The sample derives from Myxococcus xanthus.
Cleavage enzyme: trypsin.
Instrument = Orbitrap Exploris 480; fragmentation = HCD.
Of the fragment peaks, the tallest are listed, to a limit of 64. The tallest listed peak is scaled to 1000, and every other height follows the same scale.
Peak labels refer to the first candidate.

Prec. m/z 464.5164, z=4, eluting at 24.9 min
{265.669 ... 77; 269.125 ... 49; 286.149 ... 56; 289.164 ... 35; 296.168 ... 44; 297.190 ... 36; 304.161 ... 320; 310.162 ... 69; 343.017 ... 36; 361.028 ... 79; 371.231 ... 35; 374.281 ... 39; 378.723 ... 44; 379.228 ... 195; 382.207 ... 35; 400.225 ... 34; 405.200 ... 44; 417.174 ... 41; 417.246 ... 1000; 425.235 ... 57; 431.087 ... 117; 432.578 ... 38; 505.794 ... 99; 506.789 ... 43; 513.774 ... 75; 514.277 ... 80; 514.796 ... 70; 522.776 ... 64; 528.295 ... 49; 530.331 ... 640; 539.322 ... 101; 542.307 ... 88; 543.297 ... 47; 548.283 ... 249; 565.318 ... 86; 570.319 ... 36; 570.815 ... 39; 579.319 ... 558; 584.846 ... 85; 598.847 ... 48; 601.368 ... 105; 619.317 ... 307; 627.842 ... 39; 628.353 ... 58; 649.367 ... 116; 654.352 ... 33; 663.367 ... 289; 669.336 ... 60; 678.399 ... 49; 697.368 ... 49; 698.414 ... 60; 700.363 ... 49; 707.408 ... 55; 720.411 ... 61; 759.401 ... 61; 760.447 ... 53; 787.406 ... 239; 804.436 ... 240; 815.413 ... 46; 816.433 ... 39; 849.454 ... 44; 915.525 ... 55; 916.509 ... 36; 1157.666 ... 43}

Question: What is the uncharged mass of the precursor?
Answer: The calculation (m/z − 1.00728) × 4 returns 1854.036 Da.

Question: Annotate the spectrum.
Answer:
304.161: y2 +ER
417.246: y3 +L
530.331: y4 +L
265.669: y4(2+)
601.368: y5 +A
698.414: y6 +P
548.283: b4
619.317: b5 +A
310.162: b5(2+)
787.406: b7 +PA
514.796: b9(2+) +KL
579.319: b10(2+) +E
627.842: b11(2+) +P
663.367: b12(2+) +A
286.149: y2-H2O
400.225: y3-NH3
505.794: b9-H2O(2+)
570.319: b10-H2O(2+)
570.815: b10-NH3(2+)
654.352: b12-H2O(2+)
297.190: PAK internal
371.231: KLE internal
539.322: PAKLE internal

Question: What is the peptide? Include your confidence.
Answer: IRYDAPAKLEPALLER, probability 99%